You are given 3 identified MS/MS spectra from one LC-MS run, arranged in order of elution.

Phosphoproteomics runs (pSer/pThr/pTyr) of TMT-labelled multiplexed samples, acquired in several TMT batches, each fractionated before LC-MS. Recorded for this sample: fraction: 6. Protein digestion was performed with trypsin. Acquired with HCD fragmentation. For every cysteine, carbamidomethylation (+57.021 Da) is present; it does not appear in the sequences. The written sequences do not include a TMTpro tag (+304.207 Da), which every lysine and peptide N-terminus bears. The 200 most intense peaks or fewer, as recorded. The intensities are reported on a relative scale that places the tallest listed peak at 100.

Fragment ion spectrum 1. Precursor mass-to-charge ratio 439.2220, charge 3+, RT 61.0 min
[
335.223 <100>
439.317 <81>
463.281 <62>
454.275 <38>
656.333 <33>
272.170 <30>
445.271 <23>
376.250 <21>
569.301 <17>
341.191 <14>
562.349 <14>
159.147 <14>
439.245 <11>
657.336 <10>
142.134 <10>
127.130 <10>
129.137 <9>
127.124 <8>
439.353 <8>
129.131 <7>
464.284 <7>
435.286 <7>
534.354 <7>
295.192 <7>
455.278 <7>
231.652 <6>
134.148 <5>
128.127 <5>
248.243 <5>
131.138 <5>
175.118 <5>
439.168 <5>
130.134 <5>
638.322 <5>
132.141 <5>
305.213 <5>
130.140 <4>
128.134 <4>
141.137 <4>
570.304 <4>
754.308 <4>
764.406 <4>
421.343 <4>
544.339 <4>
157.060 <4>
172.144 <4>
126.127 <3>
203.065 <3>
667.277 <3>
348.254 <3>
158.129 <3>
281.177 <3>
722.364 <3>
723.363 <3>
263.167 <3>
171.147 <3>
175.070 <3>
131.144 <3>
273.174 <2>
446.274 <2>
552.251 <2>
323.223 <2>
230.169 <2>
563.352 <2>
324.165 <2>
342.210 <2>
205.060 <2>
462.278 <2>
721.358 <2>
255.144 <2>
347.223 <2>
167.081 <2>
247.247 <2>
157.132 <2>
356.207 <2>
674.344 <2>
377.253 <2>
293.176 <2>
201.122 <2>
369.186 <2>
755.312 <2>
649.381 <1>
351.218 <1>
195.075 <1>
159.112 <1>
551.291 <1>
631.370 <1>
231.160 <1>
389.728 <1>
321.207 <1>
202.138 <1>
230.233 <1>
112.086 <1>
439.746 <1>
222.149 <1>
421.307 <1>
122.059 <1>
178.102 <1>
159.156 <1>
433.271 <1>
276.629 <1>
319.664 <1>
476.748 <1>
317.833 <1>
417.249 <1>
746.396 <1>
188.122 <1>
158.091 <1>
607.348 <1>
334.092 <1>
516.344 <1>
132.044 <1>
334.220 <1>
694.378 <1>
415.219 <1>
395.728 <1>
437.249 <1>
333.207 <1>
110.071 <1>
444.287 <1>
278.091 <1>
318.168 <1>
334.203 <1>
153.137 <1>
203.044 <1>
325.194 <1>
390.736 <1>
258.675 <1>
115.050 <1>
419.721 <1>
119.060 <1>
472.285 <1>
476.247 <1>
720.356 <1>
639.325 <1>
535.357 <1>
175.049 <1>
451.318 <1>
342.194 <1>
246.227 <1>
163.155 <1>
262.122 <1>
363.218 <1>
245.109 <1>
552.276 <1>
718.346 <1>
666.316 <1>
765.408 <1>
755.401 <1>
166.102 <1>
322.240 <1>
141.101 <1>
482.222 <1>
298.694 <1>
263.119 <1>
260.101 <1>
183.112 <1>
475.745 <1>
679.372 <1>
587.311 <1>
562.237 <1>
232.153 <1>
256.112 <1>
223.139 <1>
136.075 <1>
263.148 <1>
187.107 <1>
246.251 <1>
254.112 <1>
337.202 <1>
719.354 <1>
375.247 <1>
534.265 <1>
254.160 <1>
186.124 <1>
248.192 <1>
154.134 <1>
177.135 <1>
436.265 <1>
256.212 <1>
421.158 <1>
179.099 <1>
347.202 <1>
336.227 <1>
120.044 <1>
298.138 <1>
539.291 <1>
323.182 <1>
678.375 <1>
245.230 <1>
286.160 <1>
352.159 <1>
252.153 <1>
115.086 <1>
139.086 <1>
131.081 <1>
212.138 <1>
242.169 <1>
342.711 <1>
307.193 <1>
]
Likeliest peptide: ASVSDLS[+79.9663]PR [0.99]
Neutral mass: 1314.644 Da
Fragment assignments: R-NH3 immonium (112.09), tag reporter (126.13), tag reporter (127.12), tag reporter (127.13), tag reporter (128.13), tag reporter (128.13), tag reporter (129.13), tag reporter (129.14), tag reporter (130.13), tag reporter (130.14), tag reporter (131.14), tag reporter (131.14), tag reporter (132.14), tag reporter (134.15), y1-NH3 (158.09), int(SV-CO) (159.11), int(SD-CO) (175.07), y1 (175.12), int(SV) (187.11), int(SD) (203.07), y2-H2O (254.16), y2-NH3 (255.14), y2 (272.17), y2 isotope (273.17), y4++ (276.63), cleaved tag (305.21), y3-H3PO4 (341.19), y3-H3PO4 isotope (342.19), a1 (348.25), b1 (376.25), b1 isotope (377.25), int(VSDL) (415.22), y3-H2O (421.16), a2 (435.29), b2-H2O (445.27), b2-H2O isotope (446.27), y4-H3PO4 (454.28), y4-H3PO4 isotope (455.28), b2 (463.28), b2 isotope (464.28), a3 (534.35), a3 isotope (535.36), b3-H2O (544.34), y4 (552.25), b3 (562.35), b3 isotope (563.35), y5-H3PO4 (569.30), y5-H3PO4 isotope (570.30), b4-H2O (631.37), b4 (649.38), y6-H3PO4 (656.33), y6-H3PO4 isotope (657.34), y5 (667.28), b5-H2O (746.40), y6 (754.31), y6 isotope (755.31), y7-H3PO4 (755.40), b5 (764.41), b5 isotope (765.41)

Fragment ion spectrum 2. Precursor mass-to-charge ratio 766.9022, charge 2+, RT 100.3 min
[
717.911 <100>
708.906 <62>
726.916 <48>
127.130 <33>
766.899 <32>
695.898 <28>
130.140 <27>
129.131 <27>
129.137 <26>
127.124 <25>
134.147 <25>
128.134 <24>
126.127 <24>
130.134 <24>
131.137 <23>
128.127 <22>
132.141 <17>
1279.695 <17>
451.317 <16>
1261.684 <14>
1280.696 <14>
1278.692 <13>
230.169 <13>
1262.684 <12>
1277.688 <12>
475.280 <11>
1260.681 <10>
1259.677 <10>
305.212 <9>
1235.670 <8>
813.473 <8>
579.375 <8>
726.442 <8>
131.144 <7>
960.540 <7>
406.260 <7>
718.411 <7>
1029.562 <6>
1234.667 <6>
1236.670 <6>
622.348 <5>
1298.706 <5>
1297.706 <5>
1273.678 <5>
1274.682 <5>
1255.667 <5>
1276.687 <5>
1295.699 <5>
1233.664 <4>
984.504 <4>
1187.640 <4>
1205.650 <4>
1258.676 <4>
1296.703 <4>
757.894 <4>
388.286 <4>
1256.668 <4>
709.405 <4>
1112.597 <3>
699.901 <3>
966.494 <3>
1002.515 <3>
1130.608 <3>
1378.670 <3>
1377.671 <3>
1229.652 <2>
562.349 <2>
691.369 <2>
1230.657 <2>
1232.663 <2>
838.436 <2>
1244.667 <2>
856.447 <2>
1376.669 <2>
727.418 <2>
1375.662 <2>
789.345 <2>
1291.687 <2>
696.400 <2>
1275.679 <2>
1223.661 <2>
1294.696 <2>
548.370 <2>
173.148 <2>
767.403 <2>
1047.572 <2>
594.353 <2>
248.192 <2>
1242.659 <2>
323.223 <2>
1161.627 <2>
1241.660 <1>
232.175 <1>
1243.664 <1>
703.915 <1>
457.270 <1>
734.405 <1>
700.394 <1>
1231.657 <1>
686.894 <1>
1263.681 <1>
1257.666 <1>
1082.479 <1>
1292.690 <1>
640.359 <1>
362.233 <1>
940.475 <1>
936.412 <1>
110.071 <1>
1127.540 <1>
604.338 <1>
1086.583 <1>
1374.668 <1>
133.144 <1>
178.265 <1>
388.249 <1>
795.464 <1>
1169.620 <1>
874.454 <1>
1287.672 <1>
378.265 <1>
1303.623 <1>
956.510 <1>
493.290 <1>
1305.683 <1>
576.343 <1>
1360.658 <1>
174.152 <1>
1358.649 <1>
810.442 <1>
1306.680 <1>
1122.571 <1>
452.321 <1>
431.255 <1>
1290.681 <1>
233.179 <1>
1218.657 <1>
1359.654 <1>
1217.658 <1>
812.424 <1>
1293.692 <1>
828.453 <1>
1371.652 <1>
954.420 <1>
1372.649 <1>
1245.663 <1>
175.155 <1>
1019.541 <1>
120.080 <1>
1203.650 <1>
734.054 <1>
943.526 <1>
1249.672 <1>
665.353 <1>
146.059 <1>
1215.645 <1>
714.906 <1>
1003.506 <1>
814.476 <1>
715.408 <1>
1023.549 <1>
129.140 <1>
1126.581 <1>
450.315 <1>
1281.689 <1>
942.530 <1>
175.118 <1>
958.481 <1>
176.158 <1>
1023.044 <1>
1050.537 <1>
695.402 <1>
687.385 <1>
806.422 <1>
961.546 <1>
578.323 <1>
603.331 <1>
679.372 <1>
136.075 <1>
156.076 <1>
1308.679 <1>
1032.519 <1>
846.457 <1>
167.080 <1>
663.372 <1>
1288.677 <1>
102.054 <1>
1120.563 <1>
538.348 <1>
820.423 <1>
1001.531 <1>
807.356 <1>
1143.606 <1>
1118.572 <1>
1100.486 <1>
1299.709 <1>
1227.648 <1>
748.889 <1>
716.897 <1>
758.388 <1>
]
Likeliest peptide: TS[+79.9663]FSFQK [0.98]
Neutral mass: 1531.790 Da
Fragment assignments: F immonium (120.08), tag reporter (126.13), tag reporter (127.12), tag reporter (127.13), tag reporter (128.13), tag reporter (128.13), tag reporter (129.13), tag reporter (129.14), tag reporter (129.14), tag reporter (130.13), tag reporter (130.14), tag reporter (131.14), tag reporter (131.14), tag reporter (132.14), tag reporter (133.14), tag reporter (134.15), cleaved tag (305.21), a1 (378.27), b1 (406.26), y1 (451.32), y1 isotope (452.32), b2-H3PO4 (475.28), y2-NH3 (562.35), y2 (579.38), b3-H3PO4 (622.35), p-H3PO4++ (717.91), p-H3PO4++ isotope (718.41), y3 (726.44), p-H2O++ (757.89), p++ (766.90), p++ isotope (767.40), b4-H2O (789.35), y4-H2O (795.46), b4 (807.36), y4 (813.47), y4 isotope (814.48), b5-H3PO4 (856.45), b5-H2O (936.41), y5-H2O (942.53), y5-H2O isotope (943.53), b5 (954.42), y5 (960.54), y5 isotope (961.55), b6-H3PO4 (984.50), y6-H3PO4 (1029.56), b6 (1082.48), y6 (1127.54)

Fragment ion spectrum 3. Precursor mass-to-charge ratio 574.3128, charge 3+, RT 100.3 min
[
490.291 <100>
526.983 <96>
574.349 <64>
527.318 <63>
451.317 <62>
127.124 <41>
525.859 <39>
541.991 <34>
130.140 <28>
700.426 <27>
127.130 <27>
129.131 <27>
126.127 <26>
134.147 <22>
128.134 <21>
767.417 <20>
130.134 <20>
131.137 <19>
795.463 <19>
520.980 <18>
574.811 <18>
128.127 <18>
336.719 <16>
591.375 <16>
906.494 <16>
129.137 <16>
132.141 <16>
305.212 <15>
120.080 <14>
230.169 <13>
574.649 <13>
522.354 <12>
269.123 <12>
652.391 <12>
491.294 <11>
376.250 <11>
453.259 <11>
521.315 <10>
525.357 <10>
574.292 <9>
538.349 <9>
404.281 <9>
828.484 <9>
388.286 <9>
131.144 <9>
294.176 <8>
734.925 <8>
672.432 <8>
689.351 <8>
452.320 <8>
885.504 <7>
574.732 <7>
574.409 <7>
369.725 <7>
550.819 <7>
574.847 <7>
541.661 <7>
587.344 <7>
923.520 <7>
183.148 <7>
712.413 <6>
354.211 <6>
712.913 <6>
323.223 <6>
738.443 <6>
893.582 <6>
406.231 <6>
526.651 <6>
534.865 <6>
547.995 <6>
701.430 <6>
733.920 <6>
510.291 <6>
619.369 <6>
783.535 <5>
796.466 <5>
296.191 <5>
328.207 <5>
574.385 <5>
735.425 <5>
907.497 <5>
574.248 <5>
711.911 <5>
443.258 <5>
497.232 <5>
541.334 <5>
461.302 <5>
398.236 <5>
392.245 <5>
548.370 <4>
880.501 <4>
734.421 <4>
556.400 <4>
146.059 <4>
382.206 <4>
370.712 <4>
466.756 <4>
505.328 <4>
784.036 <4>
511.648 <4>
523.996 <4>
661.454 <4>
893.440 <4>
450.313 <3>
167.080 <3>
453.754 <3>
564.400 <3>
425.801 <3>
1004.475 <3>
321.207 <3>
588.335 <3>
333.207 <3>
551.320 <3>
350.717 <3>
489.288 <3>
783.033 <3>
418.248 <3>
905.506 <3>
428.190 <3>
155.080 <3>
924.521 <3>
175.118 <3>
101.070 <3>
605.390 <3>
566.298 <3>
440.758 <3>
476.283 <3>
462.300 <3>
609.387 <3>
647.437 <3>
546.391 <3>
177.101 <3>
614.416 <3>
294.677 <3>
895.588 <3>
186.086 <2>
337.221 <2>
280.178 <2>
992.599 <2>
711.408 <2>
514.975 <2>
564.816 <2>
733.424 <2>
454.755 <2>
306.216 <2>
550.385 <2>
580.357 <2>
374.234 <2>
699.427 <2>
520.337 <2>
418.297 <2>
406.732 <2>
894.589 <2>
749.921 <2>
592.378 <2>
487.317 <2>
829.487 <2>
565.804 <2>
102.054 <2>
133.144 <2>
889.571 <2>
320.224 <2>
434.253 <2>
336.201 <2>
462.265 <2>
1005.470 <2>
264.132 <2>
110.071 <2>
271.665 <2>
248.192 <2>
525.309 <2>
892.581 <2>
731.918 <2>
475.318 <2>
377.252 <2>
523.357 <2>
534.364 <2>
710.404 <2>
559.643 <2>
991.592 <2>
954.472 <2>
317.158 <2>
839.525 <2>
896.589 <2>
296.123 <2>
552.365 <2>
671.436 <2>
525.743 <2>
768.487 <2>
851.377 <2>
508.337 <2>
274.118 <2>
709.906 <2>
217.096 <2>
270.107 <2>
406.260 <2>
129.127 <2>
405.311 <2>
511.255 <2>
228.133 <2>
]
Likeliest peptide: ANPIQGFS[+79.9663]AK [0.99]
Neutral mass: 1719.917 Da
Fragment assignments: Q immonium (101.07), F immonium (120.08), tag reporter (126.13), tag reporter (127.12), tag reporter (127.13), tag reporter (128.13), tag reporter (128.13), tag reporter (129.13), tag reporter (129.13), tag reporter (129.14), tag reporter (130.13), tag reporter (130.14), tag reporter (131.14), tag reporter (131.14), tag reporter (132.14), tag reporter (133.14), tag reporter (134.15), y3-H3PO4++ (296.19), cleaved tag (305.21), cleaved tag isotope (306.22), y4-H3PO4++ (369.73), b1 (376.25), b1 isotope (377.25), y5-H3PO4++ (398.24), y1 (451.32), y1 isotope (452.32), y6-H3PO4++ (462.27), a2 (462.30), b2 (490.29), b2 isotope (491.29), y2-NH3 (505.33), y6++ (511.26), y2 (522.35), y2 isotope (523.36), b3 (587.34), y3-H3PO4 (591.38), y3-H3PO4 isotope (592.38), a4 (672.43), y3 (689.35), b4 (700.43), b4 isotope (701.43), y4-H3PO4 (738.44), y5-H3PO4 (795.46), y5-H3PO4 isotope (796.47), b5 (828.48), b5 isotope (829.49), b6 (885.50), y5 (893.44), y6-H3PO4 (923.52), y6-H3PO4 isotope (924.52), y6-NH3 (1004.48), y6-NH3 isotope (1005.47)